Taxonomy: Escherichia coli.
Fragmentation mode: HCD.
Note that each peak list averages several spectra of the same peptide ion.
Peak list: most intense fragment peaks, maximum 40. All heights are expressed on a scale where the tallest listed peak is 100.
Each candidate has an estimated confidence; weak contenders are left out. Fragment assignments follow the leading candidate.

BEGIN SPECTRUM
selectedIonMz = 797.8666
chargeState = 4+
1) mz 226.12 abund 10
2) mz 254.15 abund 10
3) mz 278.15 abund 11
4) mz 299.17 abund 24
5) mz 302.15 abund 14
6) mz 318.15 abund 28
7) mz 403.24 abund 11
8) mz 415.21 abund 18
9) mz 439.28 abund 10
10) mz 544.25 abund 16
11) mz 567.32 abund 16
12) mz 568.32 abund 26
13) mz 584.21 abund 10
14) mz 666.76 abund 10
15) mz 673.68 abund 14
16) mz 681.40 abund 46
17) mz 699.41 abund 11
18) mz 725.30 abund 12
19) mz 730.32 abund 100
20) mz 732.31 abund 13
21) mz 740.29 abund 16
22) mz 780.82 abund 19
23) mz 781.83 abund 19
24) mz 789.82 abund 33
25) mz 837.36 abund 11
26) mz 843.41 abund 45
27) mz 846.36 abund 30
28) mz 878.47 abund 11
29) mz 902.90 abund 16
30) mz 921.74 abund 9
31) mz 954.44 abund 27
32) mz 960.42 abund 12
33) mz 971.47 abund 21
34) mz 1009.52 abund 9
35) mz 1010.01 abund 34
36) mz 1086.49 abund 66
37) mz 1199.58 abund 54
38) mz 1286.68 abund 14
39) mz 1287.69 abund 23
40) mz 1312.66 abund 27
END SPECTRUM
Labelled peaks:
ion	m/z
y2	278.15
b3	299.17
int. PGY	318.15
y3	415.21
y4	544.25
y6	730.32
y7	843.41
y8-NH3	954.44
y8	971.47
y9	1086.49
y10	1199.58
y11	1312.66
Proposed peptide: ANLPGYLGNC(+305.07)HSSGTVILDQLGEEHMK
ID confidence: 0.90
Mods: glutathionylation on C10
Molecular formula: C133H210N38O47S3
Calculated monoisotopic mass: 3187.4373 Da
Protein match: Phosphopentomutase (deoB, P0A6K6)
Position in protein: 136-162
Residues whose order the peaks leave open: A1-L3, P4-V16, G22-E23, M26-K27